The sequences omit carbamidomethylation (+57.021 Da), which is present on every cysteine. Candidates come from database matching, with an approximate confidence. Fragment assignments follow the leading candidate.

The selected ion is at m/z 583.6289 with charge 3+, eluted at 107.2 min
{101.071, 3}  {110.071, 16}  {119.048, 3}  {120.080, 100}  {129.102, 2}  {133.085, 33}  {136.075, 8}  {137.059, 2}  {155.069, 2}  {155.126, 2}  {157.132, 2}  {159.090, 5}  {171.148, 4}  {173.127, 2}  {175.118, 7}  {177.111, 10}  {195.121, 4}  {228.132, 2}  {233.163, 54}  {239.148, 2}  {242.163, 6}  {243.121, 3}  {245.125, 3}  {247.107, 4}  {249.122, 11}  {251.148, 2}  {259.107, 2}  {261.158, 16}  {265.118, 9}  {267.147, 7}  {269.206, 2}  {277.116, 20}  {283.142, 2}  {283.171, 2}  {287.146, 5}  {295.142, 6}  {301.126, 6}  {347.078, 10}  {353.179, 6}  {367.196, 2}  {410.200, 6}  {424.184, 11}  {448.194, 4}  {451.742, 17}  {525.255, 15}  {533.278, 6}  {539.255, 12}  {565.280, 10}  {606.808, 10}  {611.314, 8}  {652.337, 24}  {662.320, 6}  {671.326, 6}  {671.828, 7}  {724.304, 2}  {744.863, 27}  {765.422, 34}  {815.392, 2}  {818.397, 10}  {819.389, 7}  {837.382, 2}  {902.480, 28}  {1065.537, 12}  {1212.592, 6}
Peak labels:
175.118 → y1
539.255 → y4
652.337 → y5
765.422 → y6
902.480 → y7
451.742 → y7 2+
1065.537 → y8
533.278 → y8 2+
606.808 → y9 2+
671.326 → y10 2+
744.863 → y11 2+
818.397 → y12 2+
261.158 → b2
245.125 → y2-NH3
662.320 → y10-H2O 2+
233.163 → a2
228.132 → internal-LN
249.122 → internal-FE-CO
251.148 → internal-HL
259.107 → internal-FE-H2O
267.147 → internal-FF-CO
277.116 → internal-FE
295.142 → internal-FF
301.126 → internal-YH
424.184 → internal-FFE
448.194 → internal-FYH
110.071 → immonium H
120.080 → immonium F
136.075 → immonium Y
671.828 → y10 2+ iso1
Suggested sequence: LFFEFYHLLNYSR
Assignment confidence: 99%
Modifications: none
Chemical formula: C87H117N19O20
Theoretical neutral mass: 1747.8722 Da
Mass error: -4.2 ppm
Explained intensity: 72%
Protein's organism: Homo sapiens
Stretches of unproven order: N10-S12

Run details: The sample comes from Homo sapiens. Recorded for this sample: material: cultured cells; method: SILAC triplex (light, medium, heavy), Q Exactive HCD DDA; mixed cell types: embryonic stem cells, embryonic stem cell-derived MSC, bone marrow-derived MSC; extract: nuclear protein fraction; fraction: 10. Digested with trypsin. Fragmented using HCD.